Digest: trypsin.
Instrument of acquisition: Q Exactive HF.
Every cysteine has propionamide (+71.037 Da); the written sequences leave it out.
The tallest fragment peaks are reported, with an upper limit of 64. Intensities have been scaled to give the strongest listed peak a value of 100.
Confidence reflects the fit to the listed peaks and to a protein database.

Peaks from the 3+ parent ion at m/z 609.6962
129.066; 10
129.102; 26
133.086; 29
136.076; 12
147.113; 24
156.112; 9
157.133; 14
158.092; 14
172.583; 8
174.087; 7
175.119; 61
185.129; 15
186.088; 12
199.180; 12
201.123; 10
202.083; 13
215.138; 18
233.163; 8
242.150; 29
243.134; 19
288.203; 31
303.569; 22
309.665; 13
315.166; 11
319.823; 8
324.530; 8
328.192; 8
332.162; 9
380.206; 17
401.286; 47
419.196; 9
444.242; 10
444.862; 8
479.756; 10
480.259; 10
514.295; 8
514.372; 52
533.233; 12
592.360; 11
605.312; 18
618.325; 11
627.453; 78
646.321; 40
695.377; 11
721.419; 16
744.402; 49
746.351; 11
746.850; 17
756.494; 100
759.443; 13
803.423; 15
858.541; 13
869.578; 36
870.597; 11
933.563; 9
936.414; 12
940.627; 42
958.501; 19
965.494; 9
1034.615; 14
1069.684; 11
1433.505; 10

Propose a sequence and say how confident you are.
NSLM[Oxidation]AILQALELLLIR
Assignment confidence: 99%

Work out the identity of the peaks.
157.133 [int AI-28]; 158.092 [y1-17]; 174.087 [a2]; 175.119 [y1]; 185.129 [int AI]; 201.123 [int SL]; 202.083 [b2]; 215.138 [int LE-28]; 242.150 [int LQ]; 243.134 [int LE]; 288.203 [y2]; 315.166 [b3]; 332.162 [int LM[Oxidation]A]; 401.286 [y3]; 419.196 [int SLM[Oxidation]A]; 514.372 [y4]; 533.233 [b5]; 618.325 [a6]; 627.453 [y5]; 646.321 [b6]; 756.494 [y6]; 869.578 [y7]; 940.627 [y8]; 958.501 [b9]

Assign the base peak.
The ion y6 accounts for m/z 756.494: the last 6 residues (ELLLIR), charge 1+.

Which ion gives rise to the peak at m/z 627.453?
The m/z 627.453 peak is y5, meaning the last 5 residues (LLLIR), charge 1+.